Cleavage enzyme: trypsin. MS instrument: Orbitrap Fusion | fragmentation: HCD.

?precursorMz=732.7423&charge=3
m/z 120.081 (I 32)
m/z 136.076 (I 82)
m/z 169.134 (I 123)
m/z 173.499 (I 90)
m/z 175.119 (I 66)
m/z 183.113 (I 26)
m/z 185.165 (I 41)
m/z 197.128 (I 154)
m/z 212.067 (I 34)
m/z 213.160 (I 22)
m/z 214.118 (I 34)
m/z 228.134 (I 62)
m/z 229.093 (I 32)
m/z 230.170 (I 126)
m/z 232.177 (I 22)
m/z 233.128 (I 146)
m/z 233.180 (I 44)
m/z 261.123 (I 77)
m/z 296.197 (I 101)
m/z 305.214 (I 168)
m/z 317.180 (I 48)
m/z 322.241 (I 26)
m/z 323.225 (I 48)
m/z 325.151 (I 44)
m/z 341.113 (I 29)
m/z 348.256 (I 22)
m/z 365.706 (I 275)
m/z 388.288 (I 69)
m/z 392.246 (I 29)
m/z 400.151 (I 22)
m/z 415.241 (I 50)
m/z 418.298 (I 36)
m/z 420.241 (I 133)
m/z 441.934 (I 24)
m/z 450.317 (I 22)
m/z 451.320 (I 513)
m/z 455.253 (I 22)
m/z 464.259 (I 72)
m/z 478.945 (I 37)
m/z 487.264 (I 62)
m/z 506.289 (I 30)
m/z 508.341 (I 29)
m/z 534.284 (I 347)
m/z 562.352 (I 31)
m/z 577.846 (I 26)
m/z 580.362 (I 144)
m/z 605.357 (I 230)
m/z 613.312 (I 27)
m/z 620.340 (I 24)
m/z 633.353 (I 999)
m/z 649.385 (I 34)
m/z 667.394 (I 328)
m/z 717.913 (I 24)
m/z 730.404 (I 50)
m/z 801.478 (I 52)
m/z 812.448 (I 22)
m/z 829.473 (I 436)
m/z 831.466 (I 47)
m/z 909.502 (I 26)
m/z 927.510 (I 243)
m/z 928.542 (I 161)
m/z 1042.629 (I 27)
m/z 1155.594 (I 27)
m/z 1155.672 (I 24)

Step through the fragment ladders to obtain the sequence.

A neutral mass of 2195.205 Da follows from the precursor at m/z 732.7423 with charge 3+.

y series, read from the C-terminus, beginning at water plus a proton (19.018):
y1 451.320: +432.302 = K(+304.21)
y2 580.362: +129.042 = E
y3 667.394: +87.032 = S
y5 927.510: +260.116 = a gap consistent with L/I + M(+15.99), or P + Y
y7 1155.594: +228.084 = a gap consistent with M + P, or N + N
Step from the final y ion to the whole peptide (MH+): 1040.62 = a gap of unknown composition

b ladder, starting at 1.007 for a proton, read from the N-terminus:
b1 420.241: +419.234 = D with the terminal +304.21
b2 534.284: +114.043 = N
b3 633.353: +99.069 = V
b4 730.404: +97.051 = P
b5 829.473: +99.069 = V
b6 928.542: +99.069 = V
b8 1155.672: +227.130 = a gap consistent with A + R, or L/I + N, or Q + V

From b 928.542, y 1155.594 and the neutral mass: 113.08 = L/I
From b 1155.672, y 1155.594 and the neutral mass: 114.05 = N
From b 1155.672, y 927.510 and the neutral mass: 114.04 = N

Putting the steps together: [TMTpro]-DNVPVVLNN<260.116>SEK[TMTpro]. This is not a full sequence. Mass does not tell L from I, so L stands for either.

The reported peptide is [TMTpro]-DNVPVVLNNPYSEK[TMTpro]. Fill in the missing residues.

PY accounts for the 260.116 gap (calc. 260.116).
Total: 2195.208 Da calculated, 2195.205 Da from the precursor.

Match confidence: high
Marked peaks:
imm. Y: 136.076
int(VP-CO): 169.134
int(VL-CO): 185.165
int(VP): 197.128
int(VL): 213.160
int(NV): 214.118
int(LN): 228.134
int(NN): 229.093
int(PY-CO): 233.128
int(PY): 261.123
int(VPV): 296.197
intact tag: 305.214
a1: 392.246
b1: 420.241
y1: 451.320
y5-H2O++: 455.253
y5++: 464.259
a2: 506.289
b2: 534.284
y2-H2O: 562.352
y2: 580.362
a3: 605.357
b3: 633.353
y3-H2O: 649.385
y3: 667.394
b4: 730.404
a5: 801.478
b5-NH3: 812.448
b5: 829.473
y5-H2O: 909.502
y5: 927.510
b6: 928.542
y7: 1155.594
b8: 1155.672